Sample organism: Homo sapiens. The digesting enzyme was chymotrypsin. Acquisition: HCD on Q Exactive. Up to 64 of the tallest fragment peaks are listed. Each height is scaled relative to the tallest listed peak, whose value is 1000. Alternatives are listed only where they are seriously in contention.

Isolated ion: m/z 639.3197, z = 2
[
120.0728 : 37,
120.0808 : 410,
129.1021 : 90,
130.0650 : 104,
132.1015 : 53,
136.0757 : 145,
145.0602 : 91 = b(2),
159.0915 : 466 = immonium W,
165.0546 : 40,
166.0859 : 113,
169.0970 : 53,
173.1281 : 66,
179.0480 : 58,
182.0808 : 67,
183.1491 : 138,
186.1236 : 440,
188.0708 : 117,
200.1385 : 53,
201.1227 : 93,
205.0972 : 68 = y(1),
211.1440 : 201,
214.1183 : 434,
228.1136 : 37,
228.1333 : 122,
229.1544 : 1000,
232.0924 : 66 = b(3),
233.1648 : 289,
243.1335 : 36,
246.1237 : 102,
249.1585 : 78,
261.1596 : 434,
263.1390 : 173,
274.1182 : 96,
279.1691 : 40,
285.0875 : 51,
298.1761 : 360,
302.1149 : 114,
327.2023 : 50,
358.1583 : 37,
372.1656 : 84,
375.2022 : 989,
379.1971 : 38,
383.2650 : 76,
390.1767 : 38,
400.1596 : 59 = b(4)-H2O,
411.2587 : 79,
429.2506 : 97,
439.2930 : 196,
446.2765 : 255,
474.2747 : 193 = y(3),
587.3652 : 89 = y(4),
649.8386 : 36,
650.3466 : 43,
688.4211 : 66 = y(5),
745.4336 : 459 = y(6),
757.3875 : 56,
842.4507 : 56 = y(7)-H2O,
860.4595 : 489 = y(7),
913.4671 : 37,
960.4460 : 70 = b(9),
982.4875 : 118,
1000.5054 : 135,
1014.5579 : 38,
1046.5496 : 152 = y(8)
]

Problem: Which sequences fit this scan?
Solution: SGSWDGTLRLW 99%

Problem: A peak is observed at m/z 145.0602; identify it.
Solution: m/z 145.0602 is identified as b(2), representing the first 2 residues (SG), charge 1+.